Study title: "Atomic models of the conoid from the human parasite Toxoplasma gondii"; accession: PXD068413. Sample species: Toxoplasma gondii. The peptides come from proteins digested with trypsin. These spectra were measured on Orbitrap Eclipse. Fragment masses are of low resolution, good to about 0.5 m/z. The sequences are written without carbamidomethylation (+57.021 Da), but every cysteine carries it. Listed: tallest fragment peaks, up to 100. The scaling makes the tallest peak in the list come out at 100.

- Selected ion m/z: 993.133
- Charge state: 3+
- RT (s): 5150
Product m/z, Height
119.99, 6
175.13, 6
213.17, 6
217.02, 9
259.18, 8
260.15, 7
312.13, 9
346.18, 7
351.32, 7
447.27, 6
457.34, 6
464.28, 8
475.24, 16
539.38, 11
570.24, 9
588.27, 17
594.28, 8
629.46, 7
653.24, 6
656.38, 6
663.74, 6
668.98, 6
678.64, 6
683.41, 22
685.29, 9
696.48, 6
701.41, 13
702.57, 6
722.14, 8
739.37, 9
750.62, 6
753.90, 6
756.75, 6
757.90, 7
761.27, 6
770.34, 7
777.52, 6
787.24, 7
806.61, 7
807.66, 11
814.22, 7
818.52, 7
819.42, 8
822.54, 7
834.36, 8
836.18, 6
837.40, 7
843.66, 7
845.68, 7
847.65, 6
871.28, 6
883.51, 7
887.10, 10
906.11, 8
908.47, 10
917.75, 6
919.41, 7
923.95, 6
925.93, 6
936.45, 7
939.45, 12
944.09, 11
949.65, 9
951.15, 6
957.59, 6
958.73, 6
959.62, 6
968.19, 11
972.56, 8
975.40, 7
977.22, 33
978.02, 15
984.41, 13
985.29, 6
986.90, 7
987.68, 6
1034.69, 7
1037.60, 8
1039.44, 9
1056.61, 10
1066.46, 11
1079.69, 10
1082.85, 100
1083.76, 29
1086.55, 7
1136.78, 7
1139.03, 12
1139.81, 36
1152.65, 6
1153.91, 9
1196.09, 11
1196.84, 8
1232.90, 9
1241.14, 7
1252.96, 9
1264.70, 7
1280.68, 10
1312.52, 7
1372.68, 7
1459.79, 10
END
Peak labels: 351.32: y3 +GFK, 464.28: y4 +I, 837.40: y7 +EN[Deamidated]E, 1037.60: y9 +AE, 1152.65: y10 +D, 1280.68: y11 +Q, 977.22: y16++, 1082.85: y18++ +PN, 1139.03: y19++ +L, 217.02: b2 +SE, 346.18: b3 +E, 475.24: b4 +E, 588.27: b5 +L, 701.41: b6 +L, 819.42: y7-H2O, 968.19: y16-H2O++, 570.24: b5-H2O, 683.41: b6-H2O, 119.99: imm(F), 702.57: b6 isotope
What it could be:
  SEEELLLPNPYFHQQDAEEN[Deamidated]EIGFK	strong
Modifications: deamidation on N20; Formula: C133H193N31O47; Calculated monoisotopic mass: 2976.3665 Da; Matched intensity: 32%; Source protein: Trypsin domain-containing protein (TGME49_262920, S8F4S0); Species: Toxoplasma gondii; Stretches of unproven order: S1-E2, P8-N9, P10-Q14, A17-E18, E19-E21, G23-K25